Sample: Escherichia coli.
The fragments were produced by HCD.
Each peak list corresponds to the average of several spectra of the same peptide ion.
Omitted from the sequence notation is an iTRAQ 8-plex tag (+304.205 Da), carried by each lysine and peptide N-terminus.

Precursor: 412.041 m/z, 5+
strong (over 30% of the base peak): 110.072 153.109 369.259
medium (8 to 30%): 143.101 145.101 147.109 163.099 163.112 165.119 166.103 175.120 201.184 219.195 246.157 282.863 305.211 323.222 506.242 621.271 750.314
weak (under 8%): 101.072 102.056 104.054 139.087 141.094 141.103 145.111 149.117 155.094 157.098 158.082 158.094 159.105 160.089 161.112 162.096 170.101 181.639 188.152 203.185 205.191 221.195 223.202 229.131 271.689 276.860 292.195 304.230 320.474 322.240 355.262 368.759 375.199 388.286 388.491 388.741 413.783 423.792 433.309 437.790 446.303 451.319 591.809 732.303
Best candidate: KHKEDMEAR
Conf.: 99%
Modified residues: only the fixed ones
Chemical formula: C67[13C]21H150N25[15N]3O25S
Theoretical neutral mass: 2055.1663 Da
Share of listed intensity explained: 41%
Protein match: Uncharacterized protein YdcY (ydcY, P64455)
Protein positions: 58-66
Order taken from the database: none
Explained peaks:
m/z 102.056: immonium E
m/z 104.054: immonium M
m/z 110.072: immonium H
m/z 158.094: y1-NH3
m/z 175.120: y1
m/z 229.131: y2-NH3
m/z 246.157: y2
m/z 292.195: b2+++
m/z 305.211: tag ion
m/z 369.259: b1++
m/z 375.199: y3
m/z 437.790: b2++
m/z 506.242: y4
m/z 591.809: y7++
m/z 621.271: y5
m/z 732.303: y6-H2O
m/z 750.314: y6